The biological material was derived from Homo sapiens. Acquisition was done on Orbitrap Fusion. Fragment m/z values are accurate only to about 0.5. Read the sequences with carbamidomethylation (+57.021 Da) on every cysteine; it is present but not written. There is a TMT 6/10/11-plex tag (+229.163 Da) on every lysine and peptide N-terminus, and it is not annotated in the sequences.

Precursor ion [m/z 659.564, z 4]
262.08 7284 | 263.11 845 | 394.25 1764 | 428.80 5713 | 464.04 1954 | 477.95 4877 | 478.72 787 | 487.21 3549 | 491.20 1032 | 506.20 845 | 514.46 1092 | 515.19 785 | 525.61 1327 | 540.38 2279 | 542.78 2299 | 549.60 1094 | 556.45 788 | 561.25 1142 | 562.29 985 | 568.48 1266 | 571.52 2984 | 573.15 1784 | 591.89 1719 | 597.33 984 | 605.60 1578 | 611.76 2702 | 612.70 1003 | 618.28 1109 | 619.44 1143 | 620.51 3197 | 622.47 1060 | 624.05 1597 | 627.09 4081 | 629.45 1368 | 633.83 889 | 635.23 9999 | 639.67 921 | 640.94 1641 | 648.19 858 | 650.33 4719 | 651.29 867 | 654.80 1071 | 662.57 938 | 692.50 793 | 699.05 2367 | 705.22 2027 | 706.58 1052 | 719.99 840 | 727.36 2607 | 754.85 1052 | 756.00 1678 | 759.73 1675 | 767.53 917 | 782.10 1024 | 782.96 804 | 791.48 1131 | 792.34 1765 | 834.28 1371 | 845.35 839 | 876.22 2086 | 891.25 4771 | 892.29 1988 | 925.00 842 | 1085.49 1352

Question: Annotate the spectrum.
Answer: 262.08 y2; 394.25 b5^2; 428.80 b6-H3PO4^2; 477.95 b6^2 or b7-H3PO4^2; 487.21 b3; 515.19 y9^2; 542.78 b8-H3PO4^2; 591.89 b8^2; 618.28 y5; 620.51 b9^2; 635.23 precursor-H3PO4^4; 650.33 b4 or y12^2; 699.05 y13^2; 705.22 y6; 727.36 y14^2; 792.34 y15^2 or b20^3; 834.28 y7; 891.25 y8; 892.29 y8 isotope; 925.00 y17^2; 1085.49 y10

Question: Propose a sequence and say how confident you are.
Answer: GSIYHS[+79.9663]VEGPLTGHGESIQDSR
Probability correct: 0.98
Close rivals: none

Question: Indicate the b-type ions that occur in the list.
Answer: b3, b5, b8 and b9.

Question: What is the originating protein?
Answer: Bridge-like lipid transfer protein family member 1 (BLTP1, Q2LD37), residues 1431 to 1452.

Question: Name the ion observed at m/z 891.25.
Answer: Peak at m/z 891.25, assigned y8: the last 8 residues (GESIQDSR), charge 1+.

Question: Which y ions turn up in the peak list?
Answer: y2, y5, y6, y7, y8, y9, y10, y13, y14 and y17.